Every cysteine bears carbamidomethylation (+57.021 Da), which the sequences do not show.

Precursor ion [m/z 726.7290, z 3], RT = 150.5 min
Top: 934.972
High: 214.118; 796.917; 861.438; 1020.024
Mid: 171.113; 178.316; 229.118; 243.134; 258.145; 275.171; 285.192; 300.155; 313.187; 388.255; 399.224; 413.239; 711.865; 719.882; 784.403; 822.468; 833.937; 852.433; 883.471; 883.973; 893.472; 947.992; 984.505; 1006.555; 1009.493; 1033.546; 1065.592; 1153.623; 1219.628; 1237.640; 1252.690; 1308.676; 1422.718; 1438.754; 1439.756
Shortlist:
- LGLEVVEGEVFIDKLDQFK, probability 0.98
Formula: C101H160N22O31
Monoisotopic mass: 2177.1620 Da
Precursor error: +1.5 ppm
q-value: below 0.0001
Measured neutral mass: 2177.165 Da
Explained peaks:
b2 171.113
int. GLE 300.155
int. GLEV 399.224
b4 413.239
y12(2+) 719.882
y13(2+) 784.403
y14(2+) 833.937
y15(2+) 883.471
y15(2+) 13C 883.973
y7 893.472
y16(2+) 947.992
y8 1006.555
y9 1153.623
y10 1252.690
y12 1438.754
y12 13C 1439.756

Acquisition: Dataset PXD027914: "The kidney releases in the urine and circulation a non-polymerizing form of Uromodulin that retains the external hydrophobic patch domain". Sample conditions: organism: Homo sapiens; method: Orbitrap Fusion Lumos, trypsin digest, EThcD. Digestion was done with trypsin. Note that fragmentation was by HCD.